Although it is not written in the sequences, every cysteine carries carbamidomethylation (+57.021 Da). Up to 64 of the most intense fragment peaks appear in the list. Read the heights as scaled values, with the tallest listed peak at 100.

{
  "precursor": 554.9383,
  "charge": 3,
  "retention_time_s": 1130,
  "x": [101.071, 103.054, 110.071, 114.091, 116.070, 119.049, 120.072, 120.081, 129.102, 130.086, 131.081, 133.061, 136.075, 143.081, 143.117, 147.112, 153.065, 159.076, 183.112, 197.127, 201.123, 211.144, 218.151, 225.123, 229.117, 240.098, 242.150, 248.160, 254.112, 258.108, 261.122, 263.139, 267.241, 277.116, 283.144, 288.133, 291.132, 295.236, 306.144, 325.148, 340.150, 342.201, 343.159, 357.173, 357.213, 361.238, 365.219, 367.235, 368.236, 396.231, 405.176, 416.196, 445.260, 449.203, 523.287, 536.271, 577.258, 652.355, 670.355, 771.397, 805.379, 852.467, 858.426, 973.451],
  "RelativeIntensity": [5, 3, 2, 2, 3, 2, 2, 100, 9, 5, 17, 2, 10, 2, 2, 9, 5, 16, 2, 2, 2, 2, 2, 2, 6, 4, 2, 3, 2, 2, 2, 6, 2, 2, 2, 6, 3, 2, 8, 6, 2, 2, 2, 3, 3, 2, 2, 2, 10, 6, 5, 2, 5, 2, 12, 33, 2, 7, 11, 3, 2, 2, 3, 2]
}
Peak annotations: 147.112: y1 +K; 218.151: y2 +A; 365.219: y3 +F; 183.112: y3(2+); 523.287: y5 +GT; 670.355: y6 +F; 771.397: y7 +T; 858.426: y8 +S; 973.451: y9 +D; 159.076: b2 +SA; 306.144: b3 +F; 449.203: b4 +E[Methyl]; 577.258: b5 +Q; 805.379: b7 +LD; 129.102: y1-H2O; 130.086: y1-NH3; 201.123: y2-NH3; 225.123: y4-NH3(2+); 652.355: y6-H2O; 288.133: b3-H2O; 131.081: a2; 229.117: internal LD; 242.150: internal QL; 263.139: internal FE[Methyl]-CO; 291.132: internal FE[Methyl]; 357.173: internal QLD; 101.071: imm Q; 120.081: imm F
Proposed peptide: SAFE[Methyl]QLDSTFGTFAK - strong
Formula: C76H111N17O25; Theoretical neutral mass: 1661.7937 Da; Mass error: -0.4 ppm; Intensity explained: 64%; Bonds covered: 12 of 14; From protein: Large ribosomal subunit protein uL4 (rpl4, Q54Z69); Species: Dictyostelium discoideum; Measured neutral mass: 1661.793 Da

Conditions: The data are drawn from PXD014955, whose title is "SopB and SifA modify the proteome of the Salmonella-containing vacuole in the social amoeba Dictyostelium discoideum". Species in the dataset: Dictyostelium discoideum and Salmonella enterica subsp. enterica serovar Typhimurium str. 14028S. Sample conditions: fraction: gel slice 6. The digestion used trypsin. Instrument and fragmentation method: Q Exactive, HCD.